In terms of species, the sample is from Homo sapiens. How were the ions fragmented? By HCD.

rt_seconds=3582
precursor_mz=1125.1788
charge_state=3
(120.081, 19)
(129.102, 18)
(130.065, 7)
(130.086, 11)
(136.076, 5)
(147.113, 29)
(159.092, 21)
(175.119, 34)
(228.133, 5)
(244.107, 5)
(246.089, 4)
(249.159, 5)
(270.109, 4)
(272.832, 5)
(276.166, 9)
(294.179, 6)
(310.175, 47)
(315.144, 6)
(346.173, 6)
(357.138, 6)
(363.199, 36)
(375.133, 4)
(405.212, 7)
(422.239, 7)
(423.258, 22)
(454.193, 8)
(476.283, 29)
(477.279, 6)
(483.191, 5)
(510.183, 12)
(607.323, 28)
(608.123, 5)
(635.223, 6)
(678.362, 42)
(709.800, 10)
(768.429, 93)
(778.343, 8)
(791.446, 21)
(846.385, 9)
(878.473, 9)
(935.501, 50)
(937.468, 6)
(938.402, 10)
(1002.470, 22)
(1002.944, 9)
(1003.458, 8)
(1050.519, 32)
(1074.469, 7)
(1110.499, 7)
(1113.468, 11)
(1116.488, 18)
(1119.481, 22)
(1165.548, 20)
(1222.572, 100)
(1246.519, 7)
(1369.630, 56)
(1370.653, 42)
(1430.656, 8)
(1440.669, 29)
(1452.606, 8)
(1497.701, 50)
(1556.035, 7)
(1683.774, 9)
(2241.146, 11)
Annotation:
mz,ion
175.119,y1 +R
276.166,y2 +T
363.199,y3 +S
476.283,y4 +L
607.323,y5 +M
678.362,y6 +A
791.446,y7 +L
878.473,y8 +S
935.501,y9 +G
1050.519,y10 +D
1165.548,y11 +D
1222.572,y12 +G
1369.630,y13 +F
1440.669,y14 +A
1497.701,y15 +G
1683.774,y16 +W
228.133,b3 +VAG
1430.656,b14
1002.944,b19^2+
346.173,y3-NH3
1119.481,precursor-NH3^3+
244.107,internal WG
246.089,internal NM
270.109,internal PGD
315.144,internal WGA
357.138,internal PGDS
375.133,internal NME
120.081,imm. F
159.092,imm. W
Call: VAGVPGDSGRM(+15.99)C(+57.02)INMEWGAFGDDGSLAMLSTR - leaning, 80%; alternatively VAGVPGDSGRMC(+57.02)INM(+15.99)EWGAFGDDGSLAMLSTR - doubtful, 10%
Taxon: Homo sapiens
Precursor neutral mass: 3372.515 Da